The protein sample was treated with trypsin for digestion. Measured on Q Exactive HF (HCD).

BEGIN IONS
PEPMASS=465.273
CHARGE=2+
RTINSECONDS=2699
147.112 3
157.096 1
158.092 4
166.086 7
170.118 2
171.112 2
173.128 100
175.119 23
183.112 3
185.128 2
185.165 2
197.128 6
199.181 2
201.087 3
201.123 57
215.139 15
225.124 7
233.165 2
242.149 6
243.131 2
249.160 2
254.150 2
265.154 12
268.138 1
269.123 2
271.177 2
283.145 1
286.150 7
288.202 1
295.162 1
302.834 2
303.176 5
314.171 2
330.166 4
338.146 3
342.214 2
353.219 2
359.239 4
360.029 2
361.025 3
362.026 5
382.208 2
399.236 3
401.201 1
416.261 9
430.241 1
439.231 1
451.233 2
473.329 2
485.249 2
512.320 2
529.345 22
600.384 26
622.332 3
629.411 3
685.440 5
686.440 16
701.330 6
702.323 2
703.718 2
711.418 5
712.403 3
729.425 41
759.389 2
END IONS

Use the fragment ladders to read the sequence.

Converting the precursor at m/z 465.273 (2+) to neutral mass gives 928.531 Da.

Reading the y ions from the C-terminus, with water plus a proton (19.018) as the start:
y1 175.119: +156.101 = R
y2 303.176: +128.057 = Q
y3 416.261: +113.085 = L/I
y4 529.345: +113.084 = L/I
y5 600.384: +71.039 = A
y6 729.425: +129.041 = E
MH+ minus the last y ion: 200.11 = a mass that would fit L/I + S, or T + V

The b series is read from the N-terminus and starts from a proton (1.007):
b2 201.123: +200.116 = a mass that would fit L/I + S, or T + V
b3 330.166: +129.043 = E
b4 401.201: +71.035 = A

These steps get as far as [gap 200.116]EALLQR, leaving the gaps open. L stands for leucine or isoleucine, which have the same mass.

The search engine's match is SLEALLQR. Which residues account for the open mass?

200.116: SL, 200.116 by calculation
Calculated mass 928.534 Da; observed 928.531 Da.

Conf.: very high
Fragment matches: [(175.119, "y1"), (303.176, "y2"), (416.261, "y3"), (529.345, "y4"), (600.384, "y5"), (729.425, "y6"), (201.123, "b2"), (330.166, "b3"), (401.201, "b4"), (158.092, "y1-NH3"), (286.150, "y2-NH3"), (399.236, "y3-NH3"), (512.320, "y4-NH3"), (711.418, "y6-H2O"), (712.403, "y6-NH3"), (183.112, "b2-H2O"), (173.128, "a2"), (185.128, "int. AL"), (201.087, "int. EA"), (242.149, "int. LQ"), (314.171, "int. LEA")]